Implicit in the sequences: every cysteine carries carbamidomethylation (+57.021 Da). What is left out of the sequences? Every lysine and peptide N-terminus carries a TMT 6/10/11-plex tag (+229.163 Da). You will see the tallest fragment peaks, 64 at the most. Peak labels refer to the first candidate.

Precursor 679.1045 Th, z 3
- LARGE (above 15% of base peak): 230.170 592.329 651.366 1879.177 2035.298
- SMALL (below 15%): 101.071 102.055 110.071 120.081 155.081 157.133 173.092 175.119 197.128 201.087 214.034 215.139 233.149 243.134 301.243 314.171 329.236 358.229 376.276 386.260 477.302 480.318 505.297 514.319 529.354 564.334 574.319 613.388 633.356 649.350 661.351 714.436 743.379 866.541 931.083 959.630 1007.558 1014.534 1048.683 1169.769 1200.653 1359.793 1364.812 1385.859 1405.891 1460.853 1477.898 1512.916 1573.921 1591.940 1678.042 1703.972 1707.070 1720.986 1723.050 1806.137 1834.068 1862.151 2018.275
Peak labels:
2035.298 → prec
230.170 → intact tag
1707.070 → y11
1169.769 → y6
376.276 → y1
329.236 → b1
959.630 → y4
613.388 → b4
102.055 → imm E
866.541 → b6
514.319 → b3
301.243 → a1
1405.891 → y8-NH3
480.318 → y4++
Matches:
* VNAVPRPIPEKK (confidence 90%)
Mods: only the fixed ones | Monoisotopic mass: 2034.2922 Da | Precursor error: -0.3 ppm | Explained intensity: 42% | Bond coverage: 6 of 11 | Observed mass: 2034.292 Da | Stretches of unproven order: N2-A3, P5-R6, P7-I8, P9-K11

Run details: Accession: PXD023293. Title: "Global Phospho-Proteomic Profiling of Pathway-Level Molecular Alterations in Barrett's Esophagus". The sample comes from Homo sapiens. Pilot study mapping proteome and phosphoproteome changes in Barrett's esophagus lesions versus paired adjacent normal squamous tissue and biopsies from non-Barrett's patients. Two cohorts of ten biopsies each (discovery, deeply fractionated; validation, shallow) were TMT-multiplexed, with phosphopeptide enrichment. Recorded for this sample: material: esophageal biopsy; multiplexed: Barrett's esophagus, paired adjacent normal and non-Barrett's control biopsies. Enzyme used for proteolysis: trypsin. MS instrument: Q Exactive HF-X. These are deconvoluted peaks, so an ion of higher charge, the precursor included, can appear at its 1+ m/z.